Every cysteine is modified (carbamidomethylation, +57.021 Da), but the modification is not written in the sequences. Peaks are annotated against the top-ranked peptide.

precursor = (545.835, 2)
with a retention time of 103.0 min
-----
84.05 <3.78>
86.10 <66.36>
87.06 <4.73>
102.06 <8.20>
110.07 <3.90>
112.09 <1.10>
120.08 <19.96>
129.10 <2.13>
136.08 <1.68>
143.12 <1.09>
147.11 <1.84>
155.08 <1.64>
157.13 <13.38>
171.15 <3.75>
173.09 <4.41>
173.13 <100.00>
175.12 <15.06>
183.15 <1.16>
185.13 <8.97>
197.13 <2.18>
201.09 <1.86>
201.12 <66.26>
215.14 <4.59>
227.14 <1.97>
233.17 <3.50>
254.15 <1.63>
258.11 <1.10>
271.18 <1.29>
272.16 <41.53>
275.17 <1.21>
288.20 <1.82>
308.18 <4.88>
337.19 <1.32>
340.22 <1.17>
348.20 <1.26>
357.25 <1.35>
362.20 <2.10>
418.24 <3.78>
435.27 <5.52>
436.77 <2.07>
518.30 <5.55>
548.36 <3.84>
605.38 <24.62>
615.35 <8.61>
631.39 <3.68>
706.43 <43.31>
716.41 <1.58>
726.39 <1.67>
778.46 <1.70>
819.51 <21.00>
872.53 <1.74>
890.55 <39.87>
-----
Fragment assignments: y1+ +R at 175.12, y2+ +I at 288.20, y3+ +F at 435.27, y4+ +L at 548.36, y5+ +G at 605.38, y6+ +T at 706.43, y7+ +L at 819.51, y8+ +A at 890.55, b2+ +SL at 201.12, b3+ +A at 272.16, y2-NH3+ at 271.18, y3-NH3+ at 418.24, y8-H2O+ at 872.53, y8-H2O++ at 436.77, b3-H2O+ at 254.15, a2+ at 173.13, int. LA-CO at 157.13, int. LA at 185.13, int. LT-H2O at 197.13, int. LT at 215.14, immonium L/I at 86.10, immonium R-NH3 at 112.09, immonium F at 120.08
Match: SLALTGLFIR
Estimated probability: 0.99
Modified residues: none; Theoretical neutral mass: 1089.6546 Da; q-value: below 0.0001; Source protein: Kynureninase (kynU, A1B5B3); Location: 308-317; Stretches of unproven order: S1-L2

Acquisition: The biological material was derived from Paracoccus denitrificans PD1222. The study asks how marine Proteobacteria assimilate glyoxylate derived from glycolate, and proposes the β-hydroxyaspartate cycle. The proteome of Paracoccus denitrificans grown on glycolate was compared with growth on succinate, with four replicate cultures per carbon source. Conditions of this sample: strain: PD1222; material: cells; time: mid-exponential phase; extract: SDS lysate, tryptic peptides (SP3). For digestion, trypsin was used. Instrument | Q Exactive.